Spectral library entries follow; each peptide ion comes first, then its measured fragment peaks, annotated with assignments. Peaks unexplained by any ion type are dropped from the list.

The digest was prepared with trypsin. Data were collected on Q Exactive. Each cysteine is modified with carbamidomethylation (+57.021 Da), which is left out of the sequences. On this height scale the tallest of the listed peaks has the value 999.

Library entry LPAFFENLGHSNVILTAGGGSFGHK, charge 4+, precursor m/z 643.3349
183.149, 380 <a2>
187.144, 60 <internal-LT-28>
195.088, 121 <internal-GH>
197.129, 149 <internal-LT-18>
202.082, 49 <internal-SN>
211.144, 289 <b2>
214.119, 45 <internal-NV>
215.139, 83 <internal-LT>
266.161, 92 <y2-18>
282.181, 140 <b3>
284.172, 187 <y2>
285.156, 319 <internal-NLG>
316.166, 163 <internal-PAF>
323.182, 46 <y3-18>
341.193, 199 <y3>
342.156, 43 <internal-FGH>
345.171, 66 <y7^2+>
373.683, 110 <y8^2+>
401.255, 69 <a4>
429.250, 62 <b4>
463.235, 37 <internal-PAFF>
488.262, 122 <y4>
575.294, 93 <y5>
632.316, 130 <y6>
655.319, 50 <b12-18^2+>
664.326, 152 <b12^2+>
671.327, 44 <y7-18>
689.336, 308 <y7>
713.860, 214 <b13^2+>
728.347, 103 <y8-18>
746.358, 999 <y8>
799.385, 65 <y9-18>
817.396, 540 <y9>
900.432, 49 <y10-18>
918.443, 366 <y10>
1031.526, 152 <y11>
1327.640, 43 <b12>
1426.713, 95 <b13>
Estimated confidence: confident, 99%

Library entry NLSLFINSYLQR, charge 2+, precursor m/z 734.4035
101.071, 77 <imm Q>
120.081, 719 <imm F>
136.076, 585 <imm Y>
173.129, 288 <internal-LS-28>
175.119, 394 <y1>
183.113, 109 <internal-LS-18>
200.140, 999 <a2>
201.124, 250 <internal-LS>
211.108, 96 <b2-17>
228.135, 566 <b2>
297.156, 679 <b3-18>
315.166, 108 <b3>
410.241, 73 <b4-18>
411.224, 62 <b4-17>
666.355, 65 <y5>
780.401, 303 <y6>
893.483, 371 <y7>
1040.553, 673 <y8>
1153.634, 251 <y9>
1240.671, 574 <y10>
Estimated confidence: confident, 99%

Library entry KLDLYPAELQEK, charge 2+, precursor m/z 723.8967
101.072, 48 <imm Q>
101.108, 112 <a1>
102.056, 108 <imm E>
129.102, 999 <y1-18>
130.087, 108 <y1-17>
136.076, 234 <imm Y>
147.113, 165 <y1>
225.160, 46 <b2-17>
242.187, 108 <b2>
258.145, 100 <y2-18>
276.156, 43 <y2>
298.140, 115 <internal-PAE>
339.203, 47 <b3-18>
340.187, 34 <b3-17>
342.202, 29 <internal-LDL>
357.213, 114 <b3>
387.187, 46 <y3-17>
404.215, 31 <y3>
411.225, 29 <internal-PAEL>
517.299, 99 <y4>
539.284, 49 <internal-PAELQ>
605.367, 117 <a5>
633.361, 86 <b5>
814.432, 549 <y7>
977.497, 146 <y8>
1090.577, 41 <y9>
1205.604, 160 <y10>
1318.690, 81 <y11>
Estimated confidence: confident, 99%

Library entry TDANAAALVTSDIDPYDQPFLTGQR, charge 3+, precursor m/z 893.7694
186.087, 83 <internal-AN>
201.124, 200 <internal-VT>
217.082, 56 <b2>
217.134, 43 <internal-PF-28>
229.119, 264 <internal-DI>
245.128, 56 <internal-PF>
304.114, 82 <internal-TSD>
360.200, 279 <y3>
376.151, 199 <internal-DPY>
431.178, 52 <internal-SDID>
461.247, 288 <y4>
473.200, 56 <b5>
491.176, 51 <internal-DPYD>
504.210, 170 <internal-PYDQ>
526.224, 46 <b6-18>
544.237, 46 <b6>
574.330, 160 <y5>
598.247, 57 <b7-17>
710.347, 61 <b8-18>
711.330, 65 <b8-17>
721.399, 75 <y6>
728.357, 148 <b8>
810.399, 52 <b9-17>
818.452, 999 <y7>
827.425, 52 <b9>
929.484, 52 <y8-17>
946.510, 260 <y8>
1061.538, 219 <y9>
1321.653, 464 <y11>
1436.675, 72 <y12>
Estimated confidence: confident, 99%